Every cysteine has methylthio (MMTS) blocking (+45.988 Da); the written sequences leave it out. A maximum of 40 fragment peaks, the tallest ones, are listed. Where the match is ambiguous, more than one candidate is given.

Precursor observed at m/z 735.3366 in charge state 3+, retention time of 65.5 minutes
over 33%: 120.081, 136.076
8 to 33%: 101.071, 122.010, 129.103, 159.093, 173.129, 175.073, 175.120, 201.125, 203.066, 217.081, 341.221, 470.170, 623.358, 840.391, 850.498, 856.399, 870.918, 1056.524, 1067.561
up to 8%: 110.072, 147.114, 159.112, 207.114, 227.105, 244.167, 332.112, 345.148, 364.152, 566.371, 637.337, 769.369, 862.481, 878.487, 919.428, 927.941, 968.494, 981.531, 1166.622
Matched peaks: 175.120 y(1), 840.391 y(6), 968.494 y(7), 1067.561 y(8), 1166.622 y(9), 870.918 y(14)++, 927.941 y(15)++, 203.066 b(2), 919.428 y(15)-NH3++, 175.073 a(2), 120.081 immonium F, 136.076 immonium Y, 159.093 immonium W
Matches: {"DSFNGSDWEVVKEEMIYR": "90%"}
Modified residues: none | Chemical formula: C97H142N24O33S | Monoisotopic mass: 2202.9892 Da | Mass error: -0.6 ppm | Intensity explained: 53% | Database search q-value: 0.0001 | Organism: Saccharomyces cerevisiae | Neutral mass: 2202.988 Da

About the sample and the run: organism=Saccharomyces cerevisiae. Experimental condition: material: mitochondria; method: Orbitrap Exploris 480, DDA positive mode. The peptides come from proteins digested with trypsin.